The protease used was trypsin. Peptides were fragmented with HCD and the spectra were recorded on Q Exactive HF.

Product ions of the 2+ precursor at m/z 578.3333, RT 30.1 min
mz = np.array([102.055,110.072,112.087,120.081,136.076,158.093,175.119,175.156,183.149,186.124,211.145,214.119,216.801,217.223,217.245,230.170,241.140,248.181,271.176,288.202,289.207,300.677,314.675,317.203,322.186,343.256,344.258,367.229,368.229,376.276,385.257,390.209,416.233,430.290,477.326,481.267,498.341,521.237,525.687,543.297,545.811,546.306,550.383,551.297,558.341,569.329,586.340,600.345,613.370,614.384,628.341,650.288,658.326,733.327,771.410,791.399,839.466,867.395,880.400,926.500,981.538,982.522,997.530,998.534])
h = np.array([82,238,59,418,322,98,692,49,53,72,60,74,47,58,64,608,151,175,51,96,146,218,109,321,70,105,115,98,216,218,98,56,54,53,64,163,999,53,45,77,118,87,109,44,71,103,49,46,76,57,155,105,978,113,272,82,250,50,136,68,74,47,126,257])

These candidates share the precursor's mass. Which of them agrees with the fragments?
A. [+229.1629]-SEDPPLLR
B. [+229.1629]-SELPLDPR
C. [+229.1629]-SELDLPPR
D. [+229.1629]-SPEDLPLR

Pick D, [+229.1629]-SPEDLPLR. Ion types: b and y; matched: 7 for A, 4 for B, 4 for C and 11 for D.

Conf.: 99%
Labelled peaks:
* 102.055 = immonium E
* 112.087 = immonium R-NH3
* 158.093 = y1-NH3
* 175.119 = y1
* 183.149 = internal-LP-CO
* 211.145 = internal-LP
* 230.170 = tag ion
* 271.176 = y2-NH3
* 288.202 = y2
* 289.207 = a1
* 317.203 = b1
* 368.229 = y3-NH3
* 385.257 = y3
* 498.341 = y4
* 543.297 = b3
* 569.329 = precursor-H2O++
* 613.370 = y5
* 658.326 = b4
* 771.410 = b5
* 839.466 = y7
* 981.538 = b7